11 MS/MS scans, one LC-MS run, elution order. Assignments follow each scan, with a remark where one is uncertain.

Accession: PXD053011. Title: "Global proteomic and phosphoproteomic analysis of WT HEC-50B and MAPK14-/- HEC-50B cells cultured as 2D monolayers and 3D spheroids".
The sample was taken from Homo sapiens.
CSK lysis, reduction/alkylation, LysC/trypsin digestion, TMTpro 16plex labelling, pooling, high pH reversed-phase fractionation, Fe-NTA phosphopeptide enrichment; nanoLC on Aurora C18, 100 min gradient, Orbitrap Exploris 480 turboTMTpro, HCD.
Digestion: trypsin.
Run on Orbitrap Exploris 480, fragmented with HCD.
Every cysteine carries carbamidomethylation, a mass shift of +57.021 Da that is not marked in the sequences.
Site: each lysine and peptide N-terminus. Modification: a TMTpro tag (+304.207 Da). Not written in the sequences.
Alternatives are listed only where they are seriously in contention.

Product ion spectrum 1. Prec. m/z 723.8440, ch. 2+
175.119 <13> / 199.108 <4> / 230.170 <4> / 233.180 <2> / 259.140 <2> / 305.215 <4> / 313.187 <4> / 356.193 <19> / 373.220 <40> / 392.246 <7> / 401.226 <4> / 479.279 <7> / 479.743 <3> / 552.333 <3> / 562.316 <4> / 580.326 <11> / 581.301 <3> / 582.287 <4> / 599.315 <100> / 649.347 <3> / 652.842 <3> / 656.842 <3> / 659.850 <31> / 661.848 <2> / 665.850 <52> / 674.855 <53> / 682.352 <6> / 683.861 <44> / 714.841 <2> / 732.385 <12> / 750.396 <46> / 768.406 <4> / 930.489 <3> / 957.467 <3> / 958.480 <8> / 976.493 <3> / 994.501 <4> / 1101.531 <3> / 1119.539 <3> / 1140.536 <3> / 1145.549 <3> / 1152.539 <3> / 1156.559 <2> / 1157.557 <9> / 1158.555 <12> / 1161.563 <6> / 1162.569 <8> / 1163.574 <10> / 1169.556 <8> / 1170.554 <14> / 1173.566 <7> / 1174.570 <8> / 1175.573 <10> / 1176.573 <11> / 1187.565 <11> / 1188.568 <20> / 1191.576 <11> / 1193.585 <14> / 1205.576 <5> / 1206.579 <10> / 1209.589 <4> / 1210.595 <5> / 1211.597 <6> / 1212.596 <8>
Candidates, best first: {"SSTST[Phospho]PEPTR": 0.90, "SSTS[Phospho]TPEPTR": 0.05}
Same sequence; the site is what is uncertain.
Modifications: phosphorylation on T5 | Chemical formula: C50[13C]7H97N14[15N]2O25P | Precursor error: +0.7 ppm | Explained intensity: 46% | Protein match: Protein enabled homolog (ENAH, Q8N8S7) | Species: Homo sapiens | Neutral mass: 1445.673 Da
Peak assignments for the first candidate: y_1 = 175.119, PT internal = 199.108, y_2-NH3 = 259.140, tag ion = 305.215, y_3-NH3 = 356.193, y_3 = 373.220, b_1 = 392.246, b_2 = 479.279, a_3 = 552.333, b_3-H2O = 562.316, b_3 = 580.326, y_5-H2O = 581.301, y_5-NH3 = 582.287, y_5 = 599.315, b_4-H2O = 649.347, prec-H3PO4(2+) = 674.855, y_6-H3PO4 = 682.352, prec-H2O(2+) = 714.841, b_5-H3PO4 = 750.396, y_9-H3PO4 = 957.467, b_7-H3PO4 = 976.493

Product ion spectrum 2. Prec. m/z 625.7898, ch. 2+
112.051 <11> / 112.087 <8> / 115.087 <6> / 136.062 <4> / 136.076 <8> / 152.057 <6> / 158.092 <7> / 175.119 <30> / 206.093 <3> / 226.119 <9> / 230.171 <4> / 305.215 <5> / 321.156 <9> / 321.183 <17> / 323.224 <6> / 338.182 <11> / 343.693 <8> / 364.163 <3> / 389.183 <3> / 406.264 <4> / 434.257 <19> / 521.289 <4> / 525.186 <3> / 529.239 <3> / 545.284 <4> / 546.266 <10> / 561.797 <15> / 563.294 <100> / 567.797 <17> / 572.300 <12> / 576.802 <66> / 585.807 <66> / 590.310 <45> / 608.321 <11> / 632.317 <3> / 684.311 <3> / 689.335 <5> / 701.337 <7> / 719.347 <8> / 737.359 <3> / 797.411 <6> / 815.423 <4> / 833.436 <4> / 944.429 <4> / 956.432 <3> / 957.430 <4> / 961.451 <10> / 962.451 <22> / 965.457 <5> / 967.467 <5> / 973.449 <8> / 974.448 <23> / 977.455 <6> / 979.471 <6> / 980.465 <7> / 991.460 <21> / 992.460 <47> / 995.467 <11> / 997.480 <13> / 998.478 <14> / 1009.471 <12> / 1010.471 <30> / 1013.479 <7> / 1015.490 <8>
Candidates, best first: {"ESS[Phospho]PQYR": 0.98}
Modifications: phosphorylation on S3 | Chemical formula: C44[13C]7H81N12[15N]2O20P | Precursor error: -1.1 ppm | Explained intensity: 41% | Protein match: Ataxin-2-like protein (ATXN2L, Q8WWM7) | Species: Homo sapiens | Neutral mass: 1249.565 Da
Peak assignments: immonium R-NH3 = 112.087, immonium Y = 136.076, y_1-NH3 = 158.092, y_1 = 175.119, tag ion = 305.215, y_2-NH3 = 321.156, y_2 = 338.182, PQY internal = 389.183, a_1 = 406.264, b_1 = 434.257, b_2 = 521.289, y_4-H2O = 545.284, y_4-NH3 = 546.266, y_4 = 563.294, prec-H3PO4(2+) = 576.802, b_3-H3PO4 = 590.310, y_5-H3PO4 = 632.317, y_6-H3PO4 = 719.347, b_5-H3PO4 = 815.423

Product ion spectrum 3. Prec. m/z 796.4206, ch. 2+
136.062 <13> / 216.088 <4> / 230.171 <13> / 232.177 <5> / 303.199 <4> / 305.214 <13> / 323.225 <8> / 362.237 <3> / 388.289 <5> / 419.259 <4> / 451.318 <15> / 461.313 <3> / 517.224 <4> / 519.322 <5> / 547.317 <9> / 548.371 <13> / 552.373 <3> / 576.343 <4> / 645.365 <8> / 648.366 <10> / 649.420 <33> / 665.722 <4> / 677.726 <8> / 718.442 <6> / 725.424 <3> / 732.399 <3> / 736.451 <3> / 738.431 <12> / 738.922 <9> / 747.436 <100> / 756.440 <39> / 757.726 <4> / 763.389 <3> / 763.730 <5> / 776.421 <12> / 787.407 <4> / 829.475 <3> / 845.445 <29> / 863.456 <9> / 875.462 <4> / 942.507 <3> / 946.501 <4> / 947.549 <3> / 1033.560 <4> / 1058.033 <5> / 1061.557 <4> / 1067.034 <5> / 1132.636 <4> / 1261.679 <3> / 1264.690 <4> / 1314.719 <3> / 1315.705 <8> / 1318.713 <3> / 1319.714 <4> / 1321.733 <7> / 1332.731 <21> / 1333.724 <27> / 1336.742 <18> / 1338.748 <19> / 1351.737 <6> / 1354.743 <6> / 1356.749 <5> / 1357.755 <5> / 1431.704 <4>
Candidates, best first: {"GGQTQS[Phospho]PTK": 0.99}
Modifications: phosphorylation on S6 | Chemical formula: C52[13C]14H113N14[15N]4O24P | Precursor error: +0.2 ppm | Explained intensity: 42% | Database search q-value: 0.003 | Protein match: Adenylyl cyclase-associated protein 2 (CAP2, P40123) | Species: Homo sapiens | Neutral mass: 1590.827 Da
Peak assignments: tag ion = 305.214, b_1 = 362.237, b_2 = 419.259, y_1 = 451.318, a_3 = 519.322, b_3 = 547.317, y_2 = 552.373, b_4 = 648.366, y_3 = 649.420, y_4-H3PO4 = 718.442, prec-H3PO4(2+) = 747.436, b_5 = 776.421, prec-H2O(2+) = 787.407, b_6-H3PO4 = 845.445, b_7-H3PO4 = 942.507, y_6-H3PO4 = 947.549, y_8-H3PO4 = 1132.636

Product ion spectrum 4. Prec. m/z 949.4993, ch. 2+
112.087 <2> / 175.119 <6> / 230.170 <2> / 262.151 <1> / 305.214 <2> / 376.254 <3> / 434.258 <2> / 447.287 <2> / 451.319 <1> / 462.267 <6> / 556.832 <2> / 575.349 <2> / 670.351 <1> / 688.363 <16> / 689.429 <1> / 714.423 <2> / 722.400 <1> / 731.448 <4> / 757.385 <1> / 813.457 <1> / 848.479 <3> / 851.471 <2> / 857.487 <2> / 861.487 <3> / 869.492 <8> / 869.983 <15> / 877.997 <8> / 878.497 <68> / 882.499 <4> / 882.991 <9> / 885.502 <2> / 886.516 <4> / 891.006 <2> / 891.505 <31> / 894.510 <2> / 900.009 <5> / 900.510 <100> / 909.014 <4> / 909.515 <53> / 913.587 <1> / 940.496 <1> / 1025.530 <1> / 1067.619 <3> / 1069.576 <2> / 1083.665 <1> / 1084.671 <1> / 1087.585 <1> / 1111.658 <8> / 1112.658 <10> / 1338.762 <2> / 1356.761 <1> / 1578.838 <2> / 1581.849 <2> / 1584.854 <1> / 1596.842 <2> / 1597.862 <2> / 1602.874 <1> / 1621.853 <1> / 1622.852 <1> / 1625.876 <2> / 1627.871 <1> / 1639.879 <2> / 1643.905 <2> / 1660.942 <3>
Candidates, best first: {"AAGARPLTS[Phospho]PESLSR with an M+1 precursor": 0.90}
Modifications: phosphorylation on S9 | Chemical formula: C71[13C]7H135N22[15N]2O28P | Explained intensity: 39% | Protein match: Large proline-rich protein BAG6 (BAG6, P46379) | Species: Homo sapiens | Neutral mass: 1896.984 Da (M+1 peak)
Peak assignments: immonium R-NH3 = 112.087, y_1 = 175.119, y_2 = 262.151, tag ion = 305.214, b_1 = 376.254, b_2 = 447.287, y_4 = 462.267, b_4 = 575.349, y_6-H2O = 670.351, y_6 = 688.363, b_5-NH3 = 714.423, b_5 = 731.448, y_7-H3PO4 = 757.385, prec-H3PO4(2+) = 900.009, prec-H3PO4(2+) M+1 = 900.510, b_9-H3PO4 = 1111.658, b_9-H3PO4 M+1 = 1112.658

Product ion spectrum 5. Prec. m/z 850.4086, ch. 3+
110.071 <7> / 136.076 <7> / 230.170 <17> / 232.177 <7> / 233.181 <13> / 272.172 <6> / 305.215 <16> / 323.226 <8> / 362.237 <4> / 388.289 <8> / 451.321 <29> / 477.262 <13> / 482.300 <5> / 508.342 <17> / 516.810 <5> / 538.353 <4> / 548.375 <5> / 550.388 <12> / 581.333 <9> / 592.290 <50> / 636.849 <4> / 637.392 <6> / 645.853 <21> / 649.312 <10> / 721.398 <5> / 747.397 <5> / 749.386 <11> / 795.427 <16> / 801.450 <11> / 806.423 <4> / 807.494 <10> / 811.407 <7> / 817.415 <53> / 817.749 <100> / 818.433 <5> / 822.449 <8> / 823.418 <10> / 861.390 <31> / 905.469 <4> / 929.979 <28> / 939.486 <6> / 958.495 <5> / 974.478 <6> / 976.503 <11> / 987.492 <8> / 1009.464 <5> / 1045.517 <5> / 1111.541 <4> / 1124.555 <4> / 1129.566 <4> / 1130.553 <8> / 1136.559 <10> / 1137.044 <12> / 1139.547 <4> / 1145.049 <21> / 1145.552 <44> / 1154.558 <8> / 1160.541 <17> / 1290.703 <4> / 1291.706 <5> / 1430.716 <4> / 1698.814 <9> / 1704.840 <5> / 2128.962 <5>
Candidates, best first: {"GDDGPDIADEES[Phospho]RGLEGK with an M+1 precursor": 0.99}
Modifications: phosphorylation on S12 | Chemical formula: C90[13C]14H169N24[15N]4O43P | Explained intensity: 58% | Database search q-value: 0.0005 | Protein match: Histone-lysine N-methyltransferase 2D (KMT2D, O14686) | Species: Homo sapiens | Neutral mass: 2548.204 Da (M+1 peak)
Peak assignments: tag ion = 305.215, b_1 = 362.237, y_1 = 451.321, b_2 = 477.262, y_6(2+) = 482.300, y_2 = 508.342, y_7-H3PO4(2+) = 516.810, y_8-H3PO4(2+) = 581.333, b_3 = 592.290, y_3 = 637.392, y_9-H3PO4(2+) = 645.853, b_4 = 649.312, y_12-H3PO4(2+) = 795.427, y_5 = 807.494, prec-H3PO4(3+) = 817.415, prec-H3PO4(3+) M+1 = 817.749, b_6 = 861.390, y_15-H3PO4(2+) = 929.979, b_7 = 974.478, y_16-H3PO4(2+) = 987.492, b_8 = 1045.517, b_9 = 1160.541, y_9-H3PO4 = 1290.703, y_9-H3PO4 M+1 = 1291.706

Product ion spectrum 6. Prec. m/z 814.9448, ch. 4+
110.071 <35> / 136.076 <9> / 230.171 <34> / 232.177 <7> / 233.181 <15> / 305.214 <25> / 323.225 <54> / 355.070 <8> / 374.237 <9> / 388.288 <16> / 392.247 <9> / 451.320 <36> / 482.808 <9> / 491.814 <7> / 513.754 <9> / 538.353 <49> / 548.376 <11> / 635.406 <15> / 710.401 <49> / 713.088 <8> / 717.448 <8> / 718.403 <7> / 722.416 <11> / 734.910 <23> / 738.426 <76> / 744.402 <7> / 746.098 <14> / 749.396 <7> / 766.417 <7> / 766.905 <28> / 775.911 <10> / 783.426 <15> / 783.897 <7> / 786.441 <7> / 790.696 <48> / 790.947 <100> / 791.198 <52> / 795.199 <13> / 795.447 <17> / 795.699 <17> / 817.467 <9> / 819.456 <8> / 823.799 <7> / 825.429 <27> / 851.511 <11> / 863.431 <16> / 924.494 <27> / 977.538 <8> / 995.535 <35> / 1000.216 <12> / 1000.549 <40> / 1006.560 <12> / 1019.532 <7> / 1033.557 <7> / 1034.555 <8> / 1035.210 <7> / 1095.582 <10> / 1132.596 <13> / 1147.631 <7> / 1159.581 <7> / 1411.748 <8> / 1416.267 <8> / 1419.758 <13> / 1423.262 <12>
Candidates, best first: {"LEMNTLN[Deamidated]VM[Oxidation]LGTLNLALVAEQESK": 0.35, "LEMNTLNVM[Oxidation]LGTLN[Deamidated]LALVAEQESK": 0.25, "none of these": 0.40}
Neutral mass: 3255.750 Da
Peak assignments for the first candidate: tag ion = 305.214, y_1 = 451.320, y_2 = 538.353, y_4 = 795.447, y_5 = 924.494, y_6 = 995.535, b_6 = 1006.560

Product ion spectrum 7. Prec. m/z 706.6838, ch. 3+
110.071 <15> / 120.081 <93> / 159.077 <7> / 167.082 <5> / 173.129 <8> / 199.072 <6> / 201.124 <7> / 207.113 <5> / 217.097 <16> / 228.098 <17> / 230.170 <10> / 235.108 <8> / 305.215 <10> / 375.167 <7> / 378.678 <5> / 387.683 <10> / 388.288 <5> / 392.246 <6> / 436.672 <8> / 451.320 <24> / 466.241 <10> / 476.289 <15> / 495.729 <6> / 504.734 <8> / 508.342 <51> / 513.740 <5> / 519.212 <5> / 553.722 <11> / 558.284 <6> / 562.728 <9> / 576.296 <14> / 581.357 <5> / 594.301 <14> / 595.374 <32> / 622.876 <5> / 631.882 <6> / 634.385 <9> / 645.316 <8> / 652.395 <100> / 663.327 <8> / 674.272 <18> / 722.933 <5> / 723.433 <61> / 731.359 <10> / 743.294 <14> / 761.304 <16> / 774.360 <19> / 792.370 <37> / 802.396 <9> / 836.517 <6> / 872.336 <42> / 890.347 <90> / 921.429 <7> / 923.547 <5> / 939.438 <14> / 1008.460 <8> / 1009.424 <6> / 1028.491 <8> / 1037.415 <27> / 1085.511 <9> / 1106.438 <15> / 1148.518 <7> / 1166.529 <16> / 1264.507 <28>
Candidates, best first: {"SS[Phospho]DSEFSASLAGSGK": 0.95}
Modifications: phosphorylation on S2 | Chemical formula: C74[13C]14H143N18[15N]4O35P | Precursor error: +5.7 ppm | Explained intensity: 72% | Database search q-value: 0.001 | Protein match: Serine/threonine-protein kinase WNK3 (WNK3, Q9BYP7) | Species: Homo sapiens | Neutral mass: 2117.030 Da
Peak assignments: immonium F = 120.081, SA internal = 159.077, SL-CO internal = 173.129, SL internal = 201.124, FS-CO internal = 207.113, FS-H2O internal = 217.097, FS internal = 235.108, tag ion = 305.215, b_1 = 392.246, y_1 = 451.320, y_2 = 508.342, b_3-H3PO4 = 576.296, y_3 = 595.374, y_4-H2O = 634.385, y_4 = 652.395, b_4-H3PO4 = 663.327, b_3 = 674.272, y_5 = 723.433, b_4-H2O = 743.294, b_4 = 761.304, b_5-H3PO4 = 792.370, y_6 = 836.517, b_5-H2O = 872.336, b_5 = 890.347, y_7 = 923.547, b_6-H3PO4 = 939.438, a_6 = 1009.424, b_6 = 1037.415, b_7-H2O = 1106.438, b_9-H2O = 1264.507

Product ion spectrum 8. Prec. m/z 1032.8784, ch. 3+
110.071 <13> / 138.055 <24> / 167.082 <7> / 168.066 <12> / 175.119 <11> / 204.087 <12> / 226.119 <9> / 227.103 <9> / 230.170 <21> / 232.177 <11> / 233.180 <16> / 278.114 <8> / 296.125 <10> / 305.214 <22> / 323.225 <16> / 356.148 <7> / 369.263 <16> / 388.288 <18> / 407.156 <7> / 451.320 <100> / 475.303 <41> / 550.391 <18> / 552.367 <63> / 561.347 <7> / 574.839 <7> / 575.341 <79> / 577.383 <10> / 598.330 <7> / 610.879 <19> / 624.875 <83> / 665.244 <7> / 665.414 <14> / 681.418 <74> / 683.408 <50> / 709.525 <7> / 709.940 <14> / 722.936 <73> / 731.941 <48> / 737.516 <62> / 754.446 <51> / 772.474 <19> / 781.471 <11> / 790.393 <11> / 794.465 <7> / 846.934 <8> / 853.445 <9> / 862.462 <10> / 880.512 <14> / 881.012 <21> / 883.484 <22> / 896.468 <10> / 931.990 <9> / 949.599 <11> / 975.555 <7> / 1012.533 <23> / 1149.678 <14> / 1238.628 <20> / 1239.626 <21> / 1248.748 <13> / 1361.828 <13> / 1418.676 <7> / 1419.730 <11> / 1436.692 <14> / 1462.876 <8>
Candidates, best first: {"KPDAEVLTVES[Phospho]PEEEAMTK with an M+1 precursor": 0.98}
Modifications: phosphorylation on S11 | Chemical formula: C113[13C]21H223N24[15N]6O47PS | Explained intensity: 72% | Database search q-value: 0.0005 | Protein match: Protein AHNAK2 (AHNAK2, Q8IVF2) | Species: Homo sapiens | Neutral mass: 3095.613 Da (M+1 peak)
Peak assignments: PE internal = 227.103, tag ion = 305.214, PEE internal = 356.148, b_1(2+) = 369.263, y_1 = 451.320, b_3(2+) = 475.303, y_2 = 552.367, b_5(2+) = 575.341, b_6(2+) = 624.875, b_7(2+) = 681.418, y_3 = 683.408, a_1 = 709.525, b_8-H2O(2+) = 722.936, b_8(2+) = 731.941, b_1 = 737.516, y_4 = 754.446, b_9-H2O(2+) = 772.474, b_9(2+) = 781.471, b_11-H3PO4(2+) = 880.512, b_11-H3PO4(2+) M+1 = 881.012, y_5 = 883.484, b_3 = 949.599, y_6 = 1012.533, b_5 = 1149.678, y_8 = 1238.628, y_8 M+1 = 1239.626, b_6 = 1248.748, b_7 = 1361.828, y_10-H3PO4 = 1436.692, b_8 = 1462.876

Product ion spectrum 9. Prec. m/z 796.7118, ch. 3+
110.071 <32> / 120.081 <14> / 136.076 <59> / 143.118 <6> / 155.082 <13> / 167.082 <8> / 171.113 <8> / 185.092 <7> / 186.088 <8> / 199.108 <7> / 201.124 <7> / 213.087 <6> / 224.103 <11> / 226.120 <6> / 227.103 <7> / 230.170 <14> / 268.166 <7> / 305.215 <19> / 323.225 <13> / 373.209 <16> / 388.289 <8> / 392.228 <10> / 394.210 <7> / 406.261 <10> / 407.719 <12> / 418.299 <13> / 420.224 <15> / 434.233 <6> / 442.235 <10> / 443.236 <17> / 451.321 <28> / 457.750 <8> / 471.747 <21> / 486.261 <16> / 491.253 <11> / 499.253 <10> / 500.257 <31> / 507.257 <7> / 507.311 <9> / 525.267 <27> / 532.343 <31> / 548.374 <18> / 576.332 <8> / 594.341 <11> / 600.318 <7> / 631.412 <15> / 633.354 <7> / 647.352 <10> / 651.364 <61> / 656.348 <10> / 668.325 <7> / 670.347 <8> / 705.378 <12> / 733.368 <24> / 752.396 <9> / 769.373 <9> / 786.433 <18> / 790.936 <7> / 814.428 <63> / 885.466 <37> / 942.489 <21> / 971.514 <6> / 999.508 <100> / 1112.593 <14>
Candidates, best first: {"TTSGYAGGLSSAYGGLTS[Phospho]PGLS": 0.50, "TTSGYAGGLSS[Phospho]AYGGLTSPGLS": 0.35, "TTSGYAGGLS[Phospho]SAYGGLTSPGLS": 0.05}
Same sequence; the site is what is uncertain.
Protein match: Keratin, type II cytoskeletal 8 (KRT8, P05787) | Species: Homo sapiens | Neutral mass: 2387.114 Da
Peak assignments for the first candidate: immonium Y = 136.076, GL-CO internal = 143.118, PG internal = 155.082, GL internal = 171.113, AGG internal = 186.088, y_2-H2O = 201.124, PGL internal = 268.166, tag ion = 305.215, y_4 = 373.209, b_1 = 406.261, y_5-H3PO4 = 442.235, b_2 = 507.311, b_3-H2O = 576.332, b_3 = 594.341, b_4-H2O = 633.354, b_4 = 651.364, a_5 = 786.433, b_5 = 814.428, b_6 = 885.466, b_7 = 942.489, a_8 = 971.514, b_8 = 999.508, b_9 = 1112.593

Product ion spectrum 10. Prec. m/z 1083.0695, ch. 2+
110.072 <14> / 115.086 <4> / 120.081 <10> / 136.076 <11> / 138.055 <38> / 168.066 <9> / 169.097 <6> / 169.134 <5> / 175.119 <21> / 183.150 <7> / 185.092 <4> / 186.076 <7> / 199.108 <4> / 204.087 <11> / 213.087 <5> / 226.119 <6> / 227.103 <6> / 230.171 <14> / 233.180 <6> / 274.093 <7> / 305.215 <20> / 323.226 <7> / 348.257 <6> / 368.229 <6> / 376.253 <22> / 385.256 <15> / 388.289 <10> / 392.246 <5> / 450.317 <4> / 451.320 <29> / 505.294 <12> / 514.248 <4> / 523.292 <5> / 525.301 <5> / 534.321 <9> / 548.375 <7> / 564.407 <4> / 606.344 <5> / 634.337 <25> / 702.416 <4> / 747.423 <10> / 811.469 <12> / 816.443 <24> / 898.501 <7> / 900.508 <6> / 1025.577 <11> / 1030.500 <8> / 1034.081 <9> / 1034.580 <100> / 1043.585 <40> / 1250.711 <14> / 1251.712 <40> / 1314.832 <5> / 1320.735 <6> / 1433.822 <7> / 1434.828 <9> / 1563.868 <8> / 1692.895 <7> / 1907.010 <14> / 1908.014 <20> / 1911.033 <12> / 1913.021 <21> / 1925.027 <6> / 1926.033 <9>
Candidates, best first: {"AEELS[Phospho]PAALSPSLEPIR with an M+1 precursor": 0.99}
Modifications: phosphorylation on S5 | Chemical formula: C86[13C]7H156N21[15N]2O33P | Explained intensity: 30% | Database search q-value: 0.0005 | Protein match: Rho guanine nucleotide exchange factor 5 (ARHGEF5, Q12774) | Species: Homo sapiens | Neutral mass: 2164.124 Da (M+1 peak)
Peak assignments: y_1 = 175.119, tag ion = 305.215, a_1 = 348.257, y_3-NH3 = 368.229, b_1 = 376.253, y_3 = 385.256, b_2 = 505.294, a_3 = 606.344, b_3 = 634.337, b_4 = 747.423, y_7 = 811.469, b_5-H3PO4 = 816.443, y_8 = 898.501, y_12 = 1250.711, y_12 M+1 = 1251.712

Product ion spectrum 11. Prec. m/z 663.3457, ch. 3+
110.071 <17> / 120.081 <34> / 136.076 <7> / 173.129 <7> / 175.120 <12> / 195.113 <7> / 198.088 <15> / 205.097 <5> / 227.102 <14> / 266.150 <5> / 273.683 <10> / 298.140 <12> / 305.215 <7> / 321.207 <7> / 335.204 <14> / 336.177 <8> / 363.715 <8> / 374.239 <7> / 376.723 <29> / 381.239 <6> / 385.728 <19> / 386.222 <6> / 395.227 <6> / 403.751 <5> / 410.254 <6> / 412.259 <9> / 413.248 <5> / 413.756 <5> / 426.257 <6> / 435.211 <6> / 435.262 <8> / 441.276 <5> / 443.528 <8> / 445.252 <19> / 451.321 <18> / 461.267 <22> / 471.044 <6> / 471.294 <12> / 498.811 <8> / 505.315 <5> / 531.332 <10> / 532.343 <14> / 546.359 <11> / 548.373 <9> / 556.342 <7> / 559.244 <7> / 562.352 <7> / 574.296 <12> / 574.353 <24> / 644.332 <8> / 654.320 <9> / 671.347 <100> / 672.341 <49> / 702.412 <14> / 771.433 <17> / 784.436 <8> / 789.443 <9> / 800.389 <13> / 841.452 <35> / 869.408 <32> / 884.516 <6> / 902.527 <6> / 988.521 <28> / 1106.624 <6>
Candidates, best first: {"S[Phospho]SLQSLFGLPEAAGAR": 0.85, "SS[Phospho]LQSLFGLPEAAGAR": 0.15}
Same sequence; the site is what is uncertain.
Modifications: phosphorylation on S1 | Chemical formula: C78[13C]7H140N21[15N]2O29P | Precursor error: +2.6 ppm | Explained intensity: 52% | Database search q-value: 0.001 | Protein match: Homeobox protein cut-like 1 (CUX1, P39880) | Species: Homo sapiens | Neutral mass: 1987.015 Da
Peak assignments for the first candidate: immonium F = 120.081, y_1 = 175.120, FG internal = 205.097, PE internal = 227.102, PEA internal = 298.140, tag ion = 305.215, y_7(2+) = 336.177, y_5 = 445.252, b_2-H3PO4 = 461.267, b_2 = 559.244, y_6 = 574.296, b_3-H3PO4 = 574.353, a_3 = 644.332, b_3-H2O = 654.320, y_7 = 671.347, b_4-H3PO4 = 702.412, y_8 = 784.436, b_5-H3PO4 = 789.443, b_4 = 800.389, y_9 = 841.452, b_5-H2O = 869.408, b_6-H3PO4 = 902.527, y_10 = 988.521, b_8-H3PO4 = 1106.624